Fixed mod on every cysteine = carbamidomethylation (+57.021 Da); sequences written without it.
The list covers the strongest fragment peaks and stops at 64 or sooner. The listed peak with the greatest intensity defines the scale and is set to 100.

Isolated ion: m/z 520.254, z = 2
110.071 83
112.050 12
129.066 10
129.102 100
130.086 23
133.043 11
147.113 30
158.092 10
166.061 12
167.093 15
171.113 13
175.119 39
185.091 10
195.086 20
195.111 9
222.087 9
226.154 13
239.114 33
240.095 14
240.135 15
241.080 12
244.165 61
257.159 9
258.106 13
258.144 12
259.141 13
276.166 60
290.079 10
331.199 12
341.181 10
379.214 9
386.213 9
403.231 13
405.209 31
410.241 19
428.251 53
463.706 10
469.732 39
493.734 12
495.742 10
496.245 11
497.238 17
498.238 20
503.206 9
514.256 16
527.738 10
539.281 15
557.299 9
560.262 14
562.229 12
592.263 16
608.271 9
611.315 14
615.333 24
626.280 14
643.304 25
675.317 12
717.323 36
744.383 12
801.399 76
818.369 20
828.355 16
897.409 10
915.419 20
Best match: THGEHVGFR
Probability: 99%
Mods: none
Chemical formula: C45H66N16O13
Cleavages seen: 7 of 8
Protein: Protein O-glucosyltransferase 2 (Poglut2, Q9JHP7)
Residues: 203-211
Ion assignments:
175.12,y1+ +R
379.21,y3+ +GF
615.33,y5+ +HV
744.38,y6+ +E
801.40,y7+ +G
469.73,y8++ +H
239.11,b2+ +TH
562.23,b5+ +GEH
158.09,y1-NH3+
643.30,b6-H2O+
110.07,immonium H
Probably co-isolated: KQQQEPTCEPSPK, 3+, precursor 519.58. Ions: y1+ 147.11, y2+ 244.17, b2+ 257.16, y3+ 331.20, y4+ 428.25, y6+ 717.32, y7+ 818.37, y8+ 915.42

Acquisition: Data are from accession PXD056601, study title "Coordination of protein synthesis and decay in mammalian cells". Source species: Mus musculus. Cleaved with trypsin. These are HCD spectra acquired on Orbitrap Exploris 480.